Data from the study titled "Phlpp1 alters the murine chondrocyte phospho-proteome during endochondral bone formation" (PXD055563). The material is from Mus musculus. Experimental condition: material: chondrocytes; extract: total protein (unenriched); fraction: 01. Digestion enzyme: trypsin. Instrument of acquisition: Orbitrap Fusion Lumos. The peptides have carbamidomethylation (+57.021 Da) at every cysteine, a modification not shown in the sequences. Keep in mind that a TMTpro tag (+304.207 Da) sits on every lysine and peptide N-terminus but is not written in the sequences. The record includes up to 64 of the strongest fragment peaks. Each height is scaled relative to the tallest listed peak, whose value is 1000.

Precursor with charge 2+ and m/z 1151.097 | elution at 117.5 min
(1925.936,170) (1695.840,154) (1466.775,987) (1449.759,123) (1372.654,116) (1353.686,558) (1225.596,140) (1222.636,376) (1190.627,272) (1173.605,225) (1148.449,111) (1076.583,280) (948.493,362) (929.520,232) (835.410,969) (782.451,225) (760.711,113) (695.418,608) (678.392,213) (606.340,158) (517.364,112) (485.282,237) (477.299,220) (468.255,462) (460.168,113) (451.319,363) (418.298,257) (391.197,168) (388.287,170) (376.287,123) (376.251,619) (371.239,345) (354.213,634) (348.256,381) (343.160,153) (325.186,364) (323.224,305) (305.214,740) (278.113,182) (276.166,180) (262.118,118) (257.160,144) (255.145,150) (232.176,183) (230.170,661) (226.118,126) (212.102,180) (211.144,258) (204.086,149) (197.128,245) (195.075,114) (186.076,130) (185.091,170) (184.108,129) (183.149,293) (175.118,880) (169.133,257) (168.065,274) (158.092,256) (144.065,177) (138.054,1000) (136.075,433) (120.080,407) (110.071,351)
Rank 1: ATENDIYNFFSPLNPVR (99%)
Modifications: only the fixed ones
Backbone bonds with an ion: 13 of 16
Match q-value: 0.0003
Stretches of unproven order: N4-D5, P12-L13, P15-V16
Peak labels:
(1925.936,170) [y16] (1695.840,154) [y14] (1466.775,987) [y12] (1449.759,123) [y12-NH3] (1372.654,116) [b9] (1353.686,558) [y11] (1225.596,140) [b8] (1222.636,376) [unassigned] (1190.627,272) [y10] (1173.605,225) [y10-NH3] (1148.449,111) [unassigned] (1076.583,280) [y9] (948.493,362) [b6] (929.520,232) [y8] (835.410,969) [b5] (782.451,225) [y7] (760.711,113) [unassigned] (695.418,608) [y6] (678.392,213) [y6-NH3] (606.340,158) [b3] (517.364,112) [unassigned] (485.282,237) [y4] (477.299,220) [b2] (468.255,462) [y4-NH3] (460.168,113) [internal TEND] (451.319,363) [unassigned] (418.298,257) [unassigned] (391.197,168) [internal IYN] (388.287,170) [unassigned] (376.287,123) [unassigned] (376.251,619) [b1] (371.239,345) [y3] (354.213,634) [y3-NH3] (348.256,381) [a1] (343.160,153) [internal NDI] (325.186,364) [internal PLN] (323.224,305) [unassigned] (305.214,740) [intact tag] (278.113,182) [internal YN] (276.166,180) [unassigned] (262.118,118) [internal NF] (257.160,144) [y2-NH3] (255.145,150) [unassigned] (232.176,183) [unassigned] (230.170,661) [unassigned] (226.118,126) [unassigned] (212.102,180) [internal NP] (211.144,258) [internal PL] (204.086,149) [unassigned] (197.128,245) [internal PV] (195.075,114) [unassigned] (186.076,130) [unassigned] (185.091,170) [internal SP] (184.108,129) [internal NP-CO] (183.149,293) [internal PL-CO] (175.118,880) [y1] (169.133,257) [internal PV-CO] (168.065,274) [unassigned] (158.092,256) [y1-NH3] (144.065,177) [unassigned] (138.054,1000) [unassigned] (136.075,433) [Y immonium] (120.080,407) [F immonium] (110.071,351) [unassigned]